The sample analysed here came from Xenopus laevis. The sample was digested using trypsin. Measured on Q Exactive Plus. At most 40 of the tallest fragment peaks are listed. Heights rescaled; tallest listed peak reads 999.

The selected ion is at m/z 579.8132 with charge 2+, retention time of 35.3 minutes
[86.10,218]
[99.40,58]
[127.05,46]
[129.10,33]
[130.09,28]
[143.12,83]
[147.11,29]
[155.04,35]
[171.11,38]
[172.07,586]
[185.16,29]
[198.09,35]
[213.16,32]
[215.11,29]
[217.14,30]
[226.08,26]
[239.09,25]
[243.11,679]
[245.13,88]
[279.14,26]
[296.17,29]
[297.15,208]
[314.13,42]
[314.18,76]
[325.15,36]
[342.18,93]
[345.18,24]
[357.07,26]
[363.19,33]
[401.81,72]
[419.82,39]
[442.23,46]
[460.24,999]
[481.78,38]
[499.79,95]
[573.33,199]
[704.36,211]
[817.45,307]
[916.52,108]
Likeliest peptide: GNAVIMIPSEK (confidence 0.99)
Elemental formula: C50H87N13O16S
Precursor error: +0.3 ppm
Matched intensity: 86%
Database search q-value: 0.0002
Measured neutral mass: 1157.612 Da
Order not shown by the fragments: G1-N2, S9-E10
Fragment annotation:
y4 460.24
b3 243.11
b2 172.07
y7 817.45
immonium L/I 86.10
y6 704.36
y5 573.33
y8 916.52
b4 342.18
int(IM) 245.13
int(AV-CO) 143.12
a4 314.18
y4-H2O 442.23
int(PSE) 314.13
int(AV) 171.11
b4-NH3 325.15
b2-NH3 155.04
y3 363.19
y1-H2O 129.10
int(VI) 213.16
int(IM-CO) 217.14
y1 147.11
a3 215.11
int(VI-CO) 185.16
y1-NH3 130.09
b3-NH3 226.08
y3-H2O 345.18